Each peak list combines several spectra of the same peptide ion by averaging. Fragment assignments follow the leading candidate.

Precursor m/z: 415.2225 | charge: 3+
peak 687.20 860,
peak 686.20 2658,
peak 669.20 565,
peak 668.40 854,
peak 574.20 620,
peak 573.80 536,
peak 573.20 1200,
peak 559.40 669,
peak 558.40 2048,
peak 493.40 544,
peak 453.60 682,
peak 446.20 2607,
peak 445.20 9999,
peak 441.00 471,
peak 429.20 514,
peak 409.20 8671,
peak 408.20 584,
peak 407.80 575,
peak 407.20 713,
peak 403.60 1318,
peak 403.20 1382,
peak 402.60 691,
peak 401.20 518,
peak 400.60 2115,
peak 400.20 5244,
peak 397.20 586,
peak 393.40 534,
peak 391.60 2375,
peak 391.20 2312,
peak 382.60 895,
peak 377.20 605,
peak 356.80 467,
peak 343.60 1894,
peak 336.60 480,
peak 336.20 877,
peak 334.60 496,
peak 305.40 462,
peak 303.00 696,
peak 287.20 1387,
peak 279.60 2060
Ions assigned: [(279.60, "y5 2+"), (287.20, "b5 2+"), (336.20, "y6 2+"), (343.60, "b6 2+"), (391.20, "b7-H2O 2+"), (393.40, "y7 2+"), (400.20, "b7 2+"), (409.20, "prec-H2O 3+"), (445.20, "y4"), (446.20, "y4 isotope"), (558.40, "y5"), (559.40, "y5 isotope"), (573.20, "b5"), (686.20, "b6"), (687.20, "b6 isotope")]
Rank 1: EEEANLLGQIK
Posterior probability: 0.99
PTMs: none
Elemental formula: C53H90N14O20
Theoretical neutral mass: 1242.6456 Da
Share of listed intensity explained: 69%
Order taken from the database: E1-A4, G8-K11

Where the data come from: Sample organism: Danio rerio. How were the ions fragmented? By CID. Fragment tolerance: 0.5 m/z.